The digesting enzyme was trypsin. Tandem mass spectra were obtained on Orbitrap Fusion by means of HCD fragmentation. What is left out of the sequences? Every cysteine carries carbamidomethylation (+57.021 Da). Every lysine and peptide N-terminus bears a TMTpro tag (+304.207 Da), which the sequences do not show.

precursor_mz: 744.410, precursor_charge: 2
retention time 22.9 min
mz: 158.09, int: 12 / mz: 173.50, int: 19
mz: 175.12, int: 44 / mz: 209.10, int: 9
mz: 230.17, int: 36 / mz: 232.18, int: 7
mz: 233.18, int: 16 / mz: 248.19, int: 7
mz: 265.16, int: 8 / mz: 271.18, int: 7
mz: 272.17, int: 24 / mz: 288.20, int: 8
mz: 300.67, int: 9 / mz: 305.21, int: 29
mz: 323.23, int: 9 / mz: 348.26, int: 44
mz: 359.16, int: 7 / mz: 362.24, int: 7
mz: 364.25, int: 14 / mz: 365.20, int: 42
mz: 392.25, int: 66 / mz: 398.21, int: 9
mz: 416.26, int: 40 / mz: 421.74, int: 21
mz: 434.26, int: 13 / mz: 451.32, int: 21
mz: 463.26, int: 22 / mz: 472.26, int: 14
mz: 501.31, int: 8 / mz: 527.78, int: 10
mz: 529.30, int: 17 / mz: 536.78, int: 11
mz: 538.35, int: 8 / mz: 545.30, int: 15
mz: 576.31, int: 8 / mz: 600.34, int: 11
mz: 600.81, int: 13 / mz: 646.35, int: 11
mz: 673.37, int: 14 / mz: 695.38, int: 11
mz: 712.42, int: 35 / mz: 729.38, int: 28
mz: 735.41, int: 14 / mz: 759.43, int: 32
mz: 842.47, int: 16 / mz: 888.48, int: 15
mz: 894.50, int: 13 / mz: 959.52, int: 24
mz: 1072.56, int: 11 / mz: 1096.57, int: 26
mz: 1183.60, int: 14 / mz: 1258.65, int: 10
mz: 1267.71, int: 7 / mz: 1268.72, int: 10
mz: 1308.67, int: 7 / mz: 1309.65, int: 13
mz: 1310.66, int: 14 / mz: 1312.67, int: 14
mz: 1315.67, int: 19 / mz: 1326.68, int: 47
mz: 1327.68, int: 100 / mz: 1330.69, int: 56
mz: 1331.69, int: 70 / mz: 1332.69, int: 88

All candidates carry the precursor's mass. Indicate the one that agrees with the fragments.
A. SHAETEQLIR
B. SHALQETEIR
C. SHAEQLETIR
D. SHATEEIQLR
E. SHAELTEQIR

E, that is, SHAELTEQIR.

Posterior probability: 99%
Annotated peaks:
m/z 158.09: y1-NH3
m/z 175.12: y1
m/z 271.18: y2-NH3
m/z 288.20: y2
m/z 305.21: whole tag
m/z 359.16: internal-TEQ
m/z 364.25: a1
m/z 392.25: b1
m/z 416.26: y3
m/z 421.74: b5 2+
m/z 463.26: b6-H2O 2+
m/z 472.26: b6 2+
m/z 501.31: a2
m/z 527.78: b7-H2O 2+
m/z 529.30: b2
m/z 536.78: b7 2+
m/z 545.30: y4
m/z 600.34: b3
m/z 600.81: b8 2+
m/z 646.35: y5
m/z 729.38: b4
m/z 735.41: parent-H2O 2+
m/z 759.43: y6
m/z 842.47: b5
m/z 888.48: y7
m/z 959.52: y8
m/z 1072.56: b7
m/z 1096.57: y9